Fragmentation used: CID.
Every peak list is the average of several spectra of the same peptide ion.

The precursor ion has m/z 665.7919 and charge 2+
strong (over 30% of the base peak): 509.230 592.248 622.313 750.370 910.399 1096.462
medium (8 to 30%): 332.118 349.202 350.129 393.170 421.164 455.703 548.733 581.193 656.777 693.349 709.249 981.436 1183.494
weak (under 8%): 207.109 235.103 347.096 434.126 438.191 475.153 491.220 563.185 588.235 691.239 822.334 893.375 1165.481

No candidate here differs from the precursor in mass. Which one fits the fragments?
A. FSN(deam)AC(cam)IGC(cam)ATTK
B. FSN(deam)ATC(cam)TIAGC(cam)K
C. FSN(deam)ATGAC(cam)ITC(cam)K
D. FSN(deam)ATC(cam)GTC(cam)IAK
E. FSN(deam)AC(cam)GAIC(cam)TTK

Answer: E

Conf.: 0.99
Assigned peaks: y7 (750.370); y8 (910.399); y10 (1096.462); y4 (509.230); y11^2 (592.248); y5 (622.313); y9 (981.436); y6 (693.349); b3 (350.129); y11 (1183.494); y10^2 (548.733); y8^2 (455.703); p-H2O^2 (656.777); b4 (421.164); a4 (393.170); y3 (349.202); b3-H2O (332.118); b5 (581.193); b7 (709.249); y9^2 (491.220); b2 (235.103); a2 (207.109); b8 (822.334); internal-SN(deam)AC(cam) (434.126); y11-H2O (1165.481); internal-N(deam)AC(cam) (347.096); y8-NH3 (893.375); b5-H2O (563.185); b7-H2O (691.239)